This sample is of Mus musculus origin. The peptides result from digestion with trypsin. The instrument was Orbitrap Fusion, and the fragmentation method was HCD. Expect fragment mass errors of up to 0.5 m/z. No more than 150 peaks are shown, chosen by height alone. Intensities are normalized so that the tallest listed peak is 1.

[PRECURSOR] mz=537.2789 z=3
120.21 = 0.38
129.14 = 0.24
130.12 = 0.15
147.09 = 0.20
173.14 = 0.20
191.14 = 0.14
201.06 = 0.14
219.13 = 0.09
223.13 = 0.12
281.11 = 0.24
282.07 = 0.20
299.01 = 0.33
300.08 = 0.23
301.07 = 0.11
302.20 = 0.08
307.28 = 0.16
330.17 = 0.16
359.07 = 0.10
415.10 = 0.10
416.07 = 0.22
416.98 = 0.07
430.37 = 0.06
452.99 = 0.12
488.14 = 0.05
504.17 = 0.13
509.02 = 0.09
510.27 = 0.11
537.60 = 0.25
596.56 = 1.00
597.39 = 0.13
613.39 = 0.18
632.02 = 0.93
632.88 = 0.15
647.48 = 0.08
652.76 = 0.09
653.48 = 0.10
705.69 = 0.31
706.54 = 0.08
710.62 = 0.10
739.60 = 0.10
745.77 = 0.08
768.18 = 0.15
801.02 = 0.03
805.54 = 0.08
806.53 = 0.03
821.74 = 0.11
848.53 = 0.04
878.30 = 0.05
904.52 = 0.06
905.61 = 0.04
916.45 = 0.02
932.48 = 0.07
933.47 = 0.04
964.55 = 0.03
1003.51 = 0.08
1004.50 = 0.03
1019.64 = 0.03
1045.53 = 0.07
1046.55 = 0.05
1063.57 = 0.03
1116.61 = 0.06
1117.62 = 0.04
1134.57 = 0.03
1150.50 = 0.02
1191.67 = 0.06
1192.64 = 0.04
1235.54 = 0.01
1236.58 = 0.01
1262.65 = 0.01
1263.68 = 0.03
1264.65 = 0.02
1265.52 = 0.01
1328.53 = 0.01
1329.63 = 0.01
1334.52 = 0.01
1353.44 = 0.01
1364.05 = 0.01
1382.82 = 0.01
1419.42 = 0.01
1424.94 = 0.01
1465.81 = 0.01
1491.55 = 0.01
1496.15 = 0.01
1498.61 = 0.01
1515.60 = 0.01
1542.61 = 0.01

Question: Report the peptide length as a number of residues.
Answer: 14 amino acid residues.

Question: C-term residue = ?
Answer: K, lysine.

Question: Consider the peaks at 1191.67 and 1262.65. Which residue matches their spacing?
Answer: The two peaks differ by 70.98; this matches alanine (A), residue mass 71.04.

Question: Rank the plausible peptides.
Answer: EAFAGDDVIREFLK, near certain

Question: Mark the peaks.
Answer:
596.56 → y10²⁺
632.02 → y11²⁺
120.21 → Imm-F
705.69 → y12²⁺
129.14 → y1-H2O
147.09 → y1
173.14 → a2
330.17 → b3-H2O
201.06 → b2
452.99 → y7²⁺
510.27 → y8²⁺
805.54 → y6
1116.61 → y9-H2O
904.52 → y7
1191.67 → y10
1192.64 → y10 iso1
905.61 → y7 iso1
806.53 → y6 iso1
1134.57 → y9
1019.64 → y8
1262.65 → y11